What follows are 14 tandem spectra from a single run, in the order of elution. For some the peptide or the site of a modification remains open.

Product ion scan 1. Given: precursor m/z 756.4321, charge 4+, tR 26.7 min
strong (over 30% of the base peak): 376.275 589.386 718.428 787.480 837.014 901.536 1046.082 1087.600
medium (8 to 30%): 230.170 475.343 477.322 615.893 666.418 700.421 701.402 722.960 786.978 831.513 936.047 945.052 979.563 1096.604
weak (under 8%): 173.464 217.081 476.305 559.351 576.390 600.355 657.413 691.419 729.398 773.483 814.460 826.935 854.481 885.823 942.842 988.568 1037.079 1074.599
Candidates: unidentified

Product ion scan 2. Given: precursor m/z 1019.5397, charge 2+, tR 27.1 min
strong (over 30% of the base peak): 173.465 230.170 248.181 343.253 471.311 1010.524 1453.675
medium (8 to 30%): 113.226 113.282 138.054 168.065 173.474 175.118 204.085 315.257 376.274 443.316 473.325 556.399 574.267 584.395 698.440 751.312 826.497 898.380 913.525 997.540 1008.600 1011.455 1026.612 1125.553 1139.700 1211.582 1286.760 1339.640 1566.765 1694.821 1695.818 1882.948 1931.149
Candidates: {"[+229.1629]-LQINQSIIFC[+57.0215]NSTNR as its M+1 isotope": 0.99}
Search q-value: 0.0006
Protein match: ATP-dependent RNA helicase DHH1 (CTHT_0018310, G0S2S5)
Stretches of unproven order: C10-N14
Annotated peaks: 230.170 (cleaved tag); 471.311 (b2); 1010.524 (precursor-NH3++); 343.253 (b1); 1453.675 (y12); 913.525 (b6); 1139.700 (b8); 584.395 (b3); 175.118 (y1); 698.440 (b4); 315.257 (a1); 1211.582 (y10); 898.380 (y7); 1339.640 (y11); 1026.612 (b7); 826.497 (b5); 1566.765 (y13); 443.316 (a2); 1695.818 (y14 iso1); 556.399 (a3); 1694.821 (y14); 1286.760 (b9); 751.312 (y6); 1008.600 (b7-H2O)

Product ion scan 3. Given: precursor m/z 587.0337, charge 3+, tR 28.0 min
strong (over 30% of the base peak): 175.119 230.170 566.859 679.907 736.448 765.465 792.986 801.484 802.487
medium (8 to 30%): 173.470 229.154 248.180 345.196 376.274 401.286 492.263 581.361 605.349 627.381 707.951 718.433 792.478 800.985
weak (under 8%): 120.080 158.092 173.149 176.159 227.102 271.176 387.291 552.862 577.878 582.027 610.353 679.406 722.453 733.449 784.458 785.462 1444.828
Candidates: unassigned

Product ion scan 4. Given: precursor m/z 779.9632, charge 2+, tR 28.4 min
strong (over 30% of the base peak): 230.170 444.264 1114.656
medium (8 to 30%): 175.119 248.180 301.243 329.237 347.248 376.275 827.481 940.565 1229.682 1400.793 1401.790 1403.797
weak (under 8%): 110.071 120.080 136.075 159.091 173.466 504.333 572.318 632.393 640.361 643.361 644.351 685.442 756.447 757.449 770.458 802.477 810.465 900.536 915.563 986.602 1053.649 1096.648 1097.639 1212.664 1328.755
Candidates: {"[+229.1629]-VN[+0.9840]QAIALLTTGAR as its M+1 isotope": 0.90}
Protein match: 40S ribosomal protein s5-like protein (CTHT_0015350, G0S1Z0)
Stretches of unproven order: T9-A12
Annotated peaks: 444.264 (b2); 1114.656 (y11); 230.170 (cleaved tag); 1229.682 (y12); 329.237 (b1); 301.243 (a1); 827.481 (b6); 175.119 (y1); 940.565 (b7); 757.449 (b5 iso1); 770.458 (precursor-H2O++); 1097.639 (y11-NH3); 986.602 (y10); 802.477 (y8); 756.447 (b5); 643.361 (b4); 1053.649 (b8); 1096.648 (y11-H2O); 572.318 (b3); 1212.664 (y12-NH3); 915.563 (y9)

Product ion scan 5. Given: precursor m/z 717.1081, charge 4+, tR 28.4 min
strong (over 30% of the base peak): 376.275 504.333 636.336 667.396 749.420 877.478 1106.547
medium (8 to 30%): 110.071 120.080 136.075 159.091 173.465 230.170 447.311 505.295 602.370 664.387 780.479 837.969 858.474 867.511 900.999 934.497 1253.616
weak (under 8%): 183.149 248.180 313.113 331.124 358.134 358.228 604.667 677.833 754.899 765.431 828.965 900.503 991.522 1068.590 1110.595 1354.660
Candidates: {"[+229.1629]-QFMIQGGDFTAGN[+0.9840]GTGGESIYGAK[+229.1629]": 0.85}
Mass error: -0.8 ppm
Protein match: peptidylprolyl isomerase (CTHT_0046150, G0S9J9)
Stretches of unproven order: A11-T15, G16-E18
Annotated peaks: 667.396 (y4); 504.333 (y3); 749.420 (b4); 636.336 (b3); 1106.547 (b8); 877.478 (b5); 376.275 (y1); 120.080 (imm. F); 447.311 (y2); 136.075 (imm. Y); 505.295 (b2); 867.511 (y6); 230.170 (cleaved tag); 780.479 (y5); 1253.616 (b9); 934.497 (b6); 991.522 (b7); 358.134 (internal QGGD); 1354.660 (b10); 331.124 (internal GN[+0.9840]GT); 358.228 (b1); 1110.595 (y9)

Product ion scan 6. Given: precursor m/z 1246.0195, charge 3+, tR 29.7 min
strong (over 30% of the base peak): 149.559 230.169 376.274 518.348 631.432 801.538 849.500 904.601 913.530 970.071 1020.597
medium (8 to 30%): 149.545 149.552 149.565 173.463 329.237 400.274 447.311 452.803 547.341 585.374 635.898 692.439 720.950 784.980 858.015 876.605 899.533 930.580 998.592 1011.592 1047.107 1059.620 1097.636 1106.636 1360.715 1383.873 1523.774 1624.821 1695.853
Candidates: {"[+229.1629]-VAFK[+229.1629]PPATIGQEQLTATYDGEEEGILAAK[+229.1629] as its M+1 isotope": 0.99}
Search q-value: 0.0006
Protein match: Chorismate synthase (CTHT_0015480, G0S202)
Stretches of unproven order: P5-A7, D19-E21, G24-I25
Annotated peaks: 913.530 (b13++); 904.601 (b4); 849.500 (b12++); 631.432 (y4); 518.348 (y3); 970.071 (b14++); 230.169 (cleaved tag); 1020.597 (b15++); 376.274 (y1); 801.538 (y6); 447.311 (y2); 784.980 (b11++); 692.439 (b9++); 1360.715 (y11); 1011.592 (b15-H2O++); 1059.620 (y8); 930.580 (y7); 635.898 (b8++); 585.374 (b7++); 876.605 (a4); 1523.774 (y12); 400.274 (b2); 452.803 (b4++); 329.237 (b1); 720.950 (b10++); 1695.853 (y14); 1097.636 (b17-H2O++); 1624.821 (y13); 1047.107 (b16-H2O++); 547.341 (b3); 1383.873 (b9); 1106.636 (b17++)

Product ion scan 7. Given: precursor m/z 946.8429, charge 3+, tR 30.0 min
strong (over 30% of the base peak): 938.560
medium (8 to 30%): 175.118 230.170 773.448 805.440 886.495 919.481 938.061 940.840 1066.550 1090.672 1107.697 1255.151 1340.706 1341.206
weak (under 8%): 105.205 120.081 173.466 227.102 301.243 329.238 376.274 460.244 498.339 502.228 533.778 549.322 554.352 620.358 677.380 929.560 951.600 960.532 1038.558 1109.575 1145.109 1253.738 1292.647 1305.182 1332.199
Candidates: {"[+229.1629]-VGYAGQNFPEFQYPSIVGRPILR as its M+1 isotope": 0.99}
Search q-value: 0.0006
Protein match: Actin-related protein 2 (CTHT_0041870, G0SAD3)
Stretches of unproven order: G2-Y3, P9-E10, F11-Y13, P14-R19, P20-L22
Annotated peaks: 1066.550 (b8); 919.481 (b7); 1090.672 (y10-NH3); 230.170 (cleaved tag); 175.118 (y1); 1255.151 (y22++); 1107.697 (y10); 886.495 (y15++); 805.440 (b6); 773.448 (y13++); 940.840 (precursor-NH3+++); 120.081 (imm. F); 620.358 (b4); 329.238 (b1); 549.322 (b3); 498.339 (y4); 554.352 (y10++); 301.243 (a1); 1292.647 (b10); 227.102 (internal PE); 1038.558 (a8); 502.228 (internal PEFQ); 1253.738 (y11-NH3); 677.380 (b5); 1145.109 (y20++); 1332.199 (b22++)

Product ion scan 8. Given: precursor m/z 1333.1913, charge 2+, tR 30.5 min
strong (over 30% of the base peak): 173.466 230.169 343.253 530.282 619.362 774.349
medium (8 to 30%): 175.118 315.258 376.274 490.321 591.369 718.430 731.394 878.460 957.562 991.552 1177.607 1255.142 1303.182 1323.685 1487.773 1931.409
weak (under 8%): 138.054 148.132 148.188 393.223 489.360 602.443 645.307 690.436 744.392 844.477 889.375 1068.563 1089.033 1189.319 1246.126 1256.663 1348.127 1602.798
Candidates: {"[+229.1629]-IFEVC[+57.0215]LADLQK[+229.1629]DEDHAFR as its M+1 isotope": 0.99}
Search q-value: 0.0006
Protein match: Small ribosomal subunit protein eS1 (RPS1, G0S7T8)
Stretches of unproven order: L9-K11, A16-F17
Annotated peaks: 530.282 (y4); 230.169 (cleaved tag); 619.362 (b3); 343.253 (b1); 774.349 (y6); 315.258 (a1); 1177.607 (b8); 878.460 (b5); 718.430 (b4); 1487.773 (y10); 1323.685 (precursor-H2O++); 490.321 (b2); 175.118 (y1); 591.369 (a3); 991.552 (b6); 744.392 (y10++); 1602.798 (y11); 690.436 (a4); 889.375 (y7); 393.223 (y3); 645.307 (y5)

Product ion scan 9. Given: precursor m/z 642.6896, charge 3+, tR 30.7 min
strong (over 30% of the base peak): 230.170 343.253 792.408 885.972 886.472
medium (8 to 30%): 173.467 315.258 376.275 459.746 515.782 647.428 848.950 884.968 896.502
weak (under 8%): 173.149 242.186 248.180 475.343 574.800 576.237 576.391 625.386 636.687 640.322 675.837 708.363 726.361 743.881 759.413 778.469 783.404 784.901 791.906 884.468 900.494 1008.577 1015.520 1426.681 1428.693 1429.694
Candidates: {"[+229.1629]-LPAGGVGDMVMATVK[+229.1629] plus a sodium ion in place of a proton (+21.982 Da), site not determined": 0.90}
Protein match: 60S ribosomal protein l23-like protein (CTHT_0074440, G0SI44)
Annotated peaks: 792.408 (y14++); 343.253 (b1); 230.170 (cleaved tag); 315.258 (a1); 376.275 (y1); 647.428 (y4); 1008.577 (y7); 576.391 (y3); 475.343 (y2); 636.687 (precursor-H2O+++); 778.469 (y5); 743.881 (y13++); 708.363 (y12++); 625.386 (b5); 783.404 (y14-H2O++)

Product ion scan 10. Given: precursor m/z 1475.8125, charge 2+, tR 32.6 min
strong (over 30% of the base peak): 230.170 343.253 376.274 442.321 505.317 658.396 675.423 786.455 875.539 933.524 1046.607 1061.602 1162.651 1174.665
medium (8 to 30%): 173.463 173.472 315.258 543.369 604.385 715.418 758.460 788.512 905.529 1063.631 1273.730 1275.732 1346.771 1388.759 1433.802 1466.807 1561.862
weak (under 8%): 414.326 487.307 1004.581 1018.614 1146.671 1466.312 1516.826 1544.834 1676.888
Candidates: {"[+229.1629]-IVTDGAFLQVDQSAITGESLAVEK[+229.1629] as its M+1 isotope": 0.99}
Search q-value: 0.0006
Protein match: Plasma membrane ATPase (CTHT_0008510, G0S027)
Stretches of unproven order: none
Annotated peaks: 658.396 (b4); 933.524 (b7); 786.455 (b6); 230.170 (cleaved tag); 343.253 (b1); 1174.665 (b9); 376.274 (y1); 1162.651 (y9); 1046.607 (b8); 505.317 (y2); 442.321 (b2); 875.539 (y6); 675.423 (y4); 1061.602 (y8); 604.385 (y3); 315.258 (a1); 715.418 (b5); 1388.759 (b11); 758.460 (a6); 1275.732 (y10); 543.369 (b3); 1466.807 (precursor-NH3++); 905.529 (a7); 1273.730 (b10); 788.512 (y5); 1433.802 (y12); 1561.862 (y13); 1346.771 (y11); 414.326 (a2); 1676.888 (y14); 1004.581 (y7); 1018.614 (a8); 1466.312 (precursor-H2O++); 487.307 (y2-H2O); 1146.671 (a9); 1516.826 (b12); 1544.834 (y13-NH3)

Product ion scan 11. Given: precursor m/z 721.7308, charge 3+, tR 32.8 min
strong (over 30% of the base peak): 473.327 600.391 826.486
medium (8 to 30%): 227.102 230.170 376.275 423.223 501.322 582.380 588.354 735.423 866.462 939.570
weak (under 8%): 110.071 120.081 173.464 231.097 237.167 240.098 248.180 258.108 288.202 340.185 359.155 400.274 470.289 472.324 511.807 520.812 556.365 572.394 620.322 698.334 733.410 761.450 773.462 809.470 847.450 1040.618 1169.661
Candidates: {"[+229.1629]-AVTVPELTQ[+0.9840]QMFDPK[+229.1629]": 0.85, "[+229.1629]-AVTVPELTQQMFDPK[+229.1629] as its M+1 isotope": 0.10, "[+229.1629]-AVTVPELTQQ[+0.9840]MFDPK[+229.1629]": 0.05}
Mass error: +0.3 ppm
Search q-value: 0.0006
Protein match: Tubulin beta chain (CTHT_0041050, G0SA54)
Stretches of unproven order: A1-V2, P5-E6
Annotated peaks (best match): 473.327 (y2); 600.391 (b4); 826.486 (b6); 735.423 (y4); 376.275 (y1); 939.570 (b7); 588.354 (y3); 501.322 (b3); 230.170 (cleaved tag); 227.102 (internal PE); 866.462 (y5); 582.380 (b4-H2O); 120.081 (imm. F); 1040.618 (b8); 1169.661 (b9); 231.097 (internal TQ[+0.9840]); 340.185 (internal PEL); 572.394 (a4); 400.274 (b2); 698.334 (internal PELTQ[+0.9840]Q); 359.155 (internal TQ[+0.9840]Q); 237.167 (y2++); 258.108 (internal Q[+0.9840]Q)

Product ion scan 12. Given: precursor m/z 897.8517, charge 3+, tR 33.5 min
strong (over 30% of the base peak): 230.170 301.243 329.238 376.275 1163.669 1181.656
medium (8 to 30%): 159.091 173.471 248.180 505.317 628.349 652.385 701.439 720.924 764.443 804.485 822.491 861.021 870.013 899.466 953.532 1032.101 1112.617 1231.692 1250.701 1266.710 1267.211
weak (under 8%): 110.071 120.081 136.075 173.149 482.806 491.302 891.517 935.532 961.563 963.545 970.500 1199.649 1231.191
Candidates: {"[+229.1629]-VPSDAAEALK[+229.1629]SPLMGIFEK[+229.1629] as its M+1 isotope": 0.99}
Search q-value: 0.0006
Protein match: Rab GDP dissociation inhibitor (CTHT_0029670, G0S8F2)
Stretches of unproven order: P2-D4, A5-E7, P12-L13
Annotated peaks: 1181.656 (y18++); 230.170 (cleaved tag); 329.238 (b1); 301.243 (a1); 376.275 (y1); 1163.669 (y8); 1032.101 (y15++); 720.924 (b10++); 764.443 (b11++); 1250.701 (y9); 628.349 (b4); 822.491 (y5); 652.385 (y3); 953.532 (y6); 804.485 (y10++); 505.317 (y2); 861.021 (y11++); 899.466 (b7); 970.500 (b8); 891.517 (precursor-H2O+++); 120.081 (imm. F); 963.545 (b15++)

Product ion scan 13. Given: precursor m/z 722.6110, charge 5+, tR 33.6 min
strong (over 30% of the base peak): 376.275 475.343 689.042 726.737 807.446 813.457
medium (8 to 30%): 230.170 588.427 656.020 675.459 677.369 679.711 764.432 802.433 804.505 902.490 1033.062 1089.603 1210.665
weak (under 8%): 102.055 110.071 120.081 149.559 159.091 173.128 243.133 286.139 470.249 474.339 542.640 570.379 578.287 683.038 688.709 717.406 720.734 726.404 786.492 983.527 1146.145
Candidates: {"[+229.1629]-EC[+57.0215]GIIHTDLK[+229.1629]PENVLIEIGDVESIVK[+229.1629] as its M+1 isotope": 0.99}
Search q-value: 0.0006
Protein match: non-specific serine/threonine protein kinase (CTHT_0004130, G0RZT6)
Stretches of unproven order: E1-I5, T7-D8, L9-K10, P11-N13, I18-D20
Annotated peaks: 475.343 (y2); 726.737 (b15+++); 689.042 (b14+++); 376.275 (y1); 807.446 (b17+++); 813.457 (b10++); 675.459 (y4); 656.020 (b13+++); 764.432 (b16+++); 1089.603 (b15++); 902.490 (b20+++); 588.427 (y3); 802.433 (b5); 804.505 (y5); 230.170 (cleaved tag); 1033.062 (b14++); 1210.665 (b17++); 542.640 (b10+++); 983.527 (b13++); 1146.145 (b16++); 578.287 (b8++); 470.249 (b6++); 286.139 (internal IGD); 102.055 (imm. E); 110.071 (imm. H); 243.133 (internal IE); 786.492 (y5-H2O)

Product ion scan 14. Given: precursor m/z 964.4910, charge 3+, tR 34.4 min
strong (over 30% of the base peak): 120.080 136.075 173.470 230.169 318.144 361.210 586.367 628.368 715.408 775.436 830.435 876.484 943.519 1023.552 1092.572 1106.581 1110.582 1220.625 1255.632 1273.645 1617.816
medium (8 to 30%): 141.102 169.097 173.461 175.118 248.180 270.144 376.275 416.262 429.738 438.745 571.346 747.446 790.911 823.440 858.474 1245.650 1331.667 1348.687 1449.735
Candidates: {"[+229.1629]-MPLGFTFSYPATQNYIDEGILQR as its M+1 isotope": 0.99}
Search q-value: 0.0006
Protein match: Phosphotransferase (CTHT_0057190, G0SCG9)
Stretches of unproven order: P2-L3, P10-A11, G19-I20, L21-Q22
Annotated peaks: 775.436 (b5); 136.075 (imm. Y); 1110.582 (b8); 1092.572 (b8-H2O); 830.435 (y7); 943.519 (y8); 876.484 (b6); 1220.625 (y10); 120.080 (imm. F); 628.368 (b4); 715.408 (y6); 1106.581 (y9); 1617.816 (y14); 586.367 (y5); 1273.645 (b9); 361.210 (b1); 230.169 (cleaved tag); 1255.632 (b9-H2O); 1023.552 (b7); 571.346 (b3); 416.262 (y3); 1449.735 (y12); 169.097 (internal PA); 858.474 (b6-H2O); 175.118 (y1); 1245.650 (a9); 270.144 (internal PAT); 747.446 (a5); 1331.667 (y11-NH3); 141.102 (internal PA-CO); 1348.687 (y11)

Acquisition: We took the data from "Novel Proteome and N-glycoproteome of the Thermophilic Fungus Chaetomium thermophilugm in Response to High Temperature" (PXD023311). Sample source (organism): Thermochaetoides thermophila. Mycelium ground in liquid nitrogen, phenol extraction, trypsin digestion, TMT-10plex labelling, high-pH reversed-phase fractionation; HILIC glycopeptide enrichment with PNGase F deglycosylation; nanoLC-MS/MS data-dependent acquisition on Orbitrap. Sample conditions: strain: CGMCC 3.17990; material: mycelium; medium: CCM medium; time: 3 days growth; temperature: 30, 50 and 55 °C mixed in one TMT set; fraction: 18. The protease used was trypsin. The peptide ions were fragmented by HCD; the mass spectrometer was Q Exactive Plus.